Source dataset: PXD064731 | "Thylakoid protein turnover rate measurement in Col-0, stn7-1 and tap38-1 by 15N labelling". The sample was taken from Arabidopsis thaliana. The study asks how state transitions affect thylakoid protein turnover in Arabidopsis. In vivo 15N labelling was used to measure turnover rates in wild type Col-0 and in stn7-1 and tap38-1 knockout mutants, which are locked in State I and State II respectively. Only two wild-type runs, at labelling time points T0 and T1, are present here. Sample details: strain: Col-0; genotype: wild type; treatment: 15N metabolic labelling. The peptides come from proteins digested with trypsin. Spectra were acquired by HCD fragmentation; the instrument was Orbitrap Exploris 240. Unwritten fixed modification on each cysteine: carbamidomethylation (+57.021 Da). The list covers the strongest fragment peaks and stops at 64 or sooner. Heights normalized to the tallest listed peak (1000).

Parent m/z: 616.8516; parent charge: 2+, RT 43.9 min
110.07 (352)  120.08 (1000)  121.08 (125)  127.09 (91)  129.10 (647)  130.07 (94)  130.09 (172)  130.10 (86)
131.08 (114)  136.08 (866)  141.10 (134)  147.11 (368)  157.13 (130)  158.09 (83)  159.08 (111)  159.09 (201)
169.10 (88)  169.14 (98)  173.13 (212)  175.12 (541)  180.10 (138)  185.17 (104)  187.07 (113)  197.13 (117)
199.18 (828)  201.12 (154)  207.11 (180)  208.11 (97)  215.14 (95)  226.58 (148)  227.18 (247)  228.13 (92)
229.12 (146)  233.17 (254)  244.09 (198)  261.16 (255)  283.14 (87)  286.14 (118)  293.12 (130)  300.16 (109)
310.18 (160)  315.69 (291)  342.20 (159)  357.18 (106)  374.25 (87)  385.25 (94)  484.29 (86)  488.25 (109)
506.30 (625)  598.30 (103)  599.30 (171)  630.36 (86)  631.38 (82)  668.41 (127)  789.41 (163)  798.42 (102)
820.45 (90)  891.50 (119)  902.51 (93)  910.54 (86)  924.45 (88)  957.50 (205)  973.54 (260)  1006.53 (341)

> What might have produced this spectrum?
LLDANSIPVYK
Match confidence: 0.99

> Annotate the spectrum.
mz,ion
136.08,immonium Y
199.18,a2
129.10,y1-H2O
506.30,y4
147.11,y1
1006.53,y9
227.18,b2
130.09,y1-NH3
310.18,y2
342.20,b3
891.50,y8
300.16,LDA internal
820.45,y7

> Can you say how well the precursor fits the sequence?
The mass error is +6.0 ppm, as the calculated m/z is 616.8479.

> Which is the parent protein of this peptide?
Phosphoglycerate mutase family protein (At5g62840, A0A178UQ29), residues 271 to 281; number of other genes with the same peptide: 4.